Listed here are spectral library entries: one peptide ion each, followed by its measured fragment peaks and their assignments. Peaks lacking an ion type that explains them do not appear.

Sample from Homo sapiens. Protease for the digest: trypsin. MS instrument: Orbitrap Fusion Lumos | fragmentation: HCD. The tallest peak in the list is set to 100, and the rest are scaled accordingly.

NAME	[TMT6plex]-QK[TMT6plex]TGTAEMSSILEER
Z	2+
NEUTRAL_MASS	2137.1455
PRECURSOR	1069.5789
#ProductMz|Abundance [%]|Ion
158.092|6|y1-NH3
175.118|70|y1
230.170|63|cleaved tag
287.134|8|y2-NH3
304.161|64|y2
330.235|11|a1
358.229|24|b1
433.207|6|y3
529.266|6|y4-NH3
546.292|15|y4
587.846|14|b7++
653.359|10|b8++
687.488|19|a2
696.880|33|b9++
715.488|34|b2
731.393|46|b10-H2O++
740.398|74|b10++
746.403|9|y6
787.932|36|b11-H2O++
796.939|28|b11++
816.540|15|b3
833.436|11|y7
853.483|34|b12++
890.967|39|y14++
918.003|25|b13++
964.475|37|y8
974.615|9|b5
982.523|22|b14++
1045.633|11|b6
1060.575|100|p-H2O++
1093.521|13|y9
1164.558|14|y10
1174.681|24|b7
1265.602|8|y11
1305.721|8|b8
1322.627|23|y12
1423.672|40|y13
1479.790|12|b10
1592.874|13|b11
1835.014|7|b13
END
ID confidence: almost certain, 99%

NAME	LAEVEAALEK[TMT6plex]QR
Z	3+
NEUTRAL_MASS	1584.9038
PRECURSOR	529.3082
#ProductMz|Abundance [%]|Ion
157.134|53|a2
173.092|10|internal AE-CO
175.119|28|y1
185.129|41|b2
201.087|18|internal AE
201.124|21|internal EV-CO
211.108|4|internal EV-H2O
229.119|9|internal EV
230.171|28|cleaved tag
300.156|8|internal AEV
314.172|18|b3
330.723|14|y3++
395.245|7|y4++
451.786|15|y5++
487.305|28|y6++
522.823|80|y7++
578.339|18|y8-H2O++
587.344|100|y8++
636.878|83|y9++
643.411|7|y3-NH3
660.437|7|y3
692.394|27|y10-H2O++
701.400|99|y10++
736.918|76|y11++
772.451|9|y4-NH3
789.477|9|y4
885.545|7|y5-NH3
902.562|21|y5
956.569|6|y6-NH3
973.599|14|y6
1027.602|5|y7-NH3
1044.631|13|y7
1173.673|11|y8
END
ID confidence: almost certain, 99%

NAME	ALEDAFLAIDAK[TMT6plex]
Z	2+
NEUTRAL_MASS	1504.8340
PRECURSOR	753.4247
#ProductMz|Abundance [%]|Ion
120.080|51|Imm-F
157.133|21|a2
185.128|14|b2
215.140|9|internal LE-CO
230.170|100|cleaved tag
243.134|7|internal LE
261.159|8|internal FL
300.158|6|internal AID
332.197|8|internal AFL
334.140|9|internal DAF
358.160|12|internal LED
376.276|53|y1
429.199|12|b4
447.313|76|y2
482.219|7|b5-H2O
562.340|66|y3
675.423|60|y4
746.460|79|y5
859.544|48|y6
1006.615|27|y7
END
ID confidence: almost certain, 99%

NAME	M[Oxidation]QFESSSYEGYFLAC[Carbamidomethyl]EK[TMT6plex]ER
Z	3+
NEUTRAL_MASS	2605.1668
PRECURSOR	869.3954
#ProductMz|Abundance [%]|Ion
120.047|9|a1
120.080|61|Imm-F
136.075|48|Imm-Y
175.119|66|y1
212.103|31|b2-CH4SO
230.170|100|cleaved tag
258.092|18|b2-H2O
259.075|26|b2-NH3
276.101|50|b2
359.168|15|b3-CH4SO
423.170|24|b3
552.208|17|b4
661.418|17|y3
751.388|28|y10++
751.886|45|y10++ isotope
815.901|23|y11++
897.436|15|y12++
897.942|29|y12++ isotope
940.954|21|y13++
941.459|35|y13++ isotope
950.497|26|y5
984.476|22|y14++
984.977|38|y14++ isotope
1004.502|17|y6-NH3
1021.525|39|y6
1027.991|39|y15++
1134.617|28|y7
1281.674|33|y8
1501.746|24|y10
END
ID confidence: almost certain, 99%